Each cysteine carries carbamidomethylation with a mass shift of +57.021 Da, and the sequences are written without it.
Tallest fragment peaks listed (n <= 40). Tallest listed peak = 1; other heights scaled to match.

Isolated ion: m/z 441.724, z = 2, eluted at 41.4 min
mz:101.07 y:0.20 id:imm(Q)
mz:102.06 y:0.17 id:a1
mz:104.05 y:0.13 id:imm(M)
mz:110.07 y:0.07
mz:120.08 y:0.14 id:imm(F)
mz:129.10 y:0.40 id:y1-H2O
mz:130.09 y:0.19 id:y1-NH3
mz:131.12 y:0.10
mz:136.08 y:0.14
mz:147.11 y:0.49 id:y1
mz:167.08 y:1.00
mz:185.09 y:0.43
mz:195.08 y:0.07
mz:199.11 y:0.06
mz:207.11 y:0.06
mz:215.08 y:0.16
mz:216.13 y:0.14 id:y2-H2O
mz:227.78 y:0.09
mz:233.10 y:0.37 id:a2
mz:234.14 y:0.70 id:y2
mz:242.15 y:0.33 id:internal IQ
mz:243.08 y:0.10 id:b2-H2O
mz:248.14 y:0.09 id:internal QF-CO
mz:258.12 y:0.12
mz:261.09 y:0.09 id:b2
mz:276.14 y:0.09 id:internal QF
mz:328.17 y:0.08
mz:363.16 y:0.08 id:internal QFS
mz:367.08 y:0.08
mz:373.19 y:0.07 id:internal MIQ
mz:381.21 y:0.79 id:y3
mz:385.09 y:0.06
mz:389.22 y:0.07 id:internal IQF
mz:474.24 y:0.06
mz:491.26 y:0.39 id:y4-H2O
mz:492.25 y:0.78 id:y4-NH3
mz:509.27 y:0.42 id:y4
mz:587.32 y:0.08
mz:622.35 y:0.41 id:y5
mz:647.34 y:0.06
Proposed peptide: EMIQFSK
Chance of being right: 99%
Formula: C39H63N9O12S
Calculated monoisotopic mass: 881.4317 Da
Share of listed intensity explained: 71%
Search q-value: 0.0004
Protein match: Histone-lysine N-methyltransferase Smyd1 (Smyd1, P97443)
Residues the ladder does not order: E1-M2

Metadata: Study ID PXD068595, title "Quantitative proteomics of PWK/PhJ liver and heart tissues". Origin (species): Mus musculus. The enzyme used for digestion was trypsin. Data were collected with HCD fragmentation on Orbitrap Exploris 480.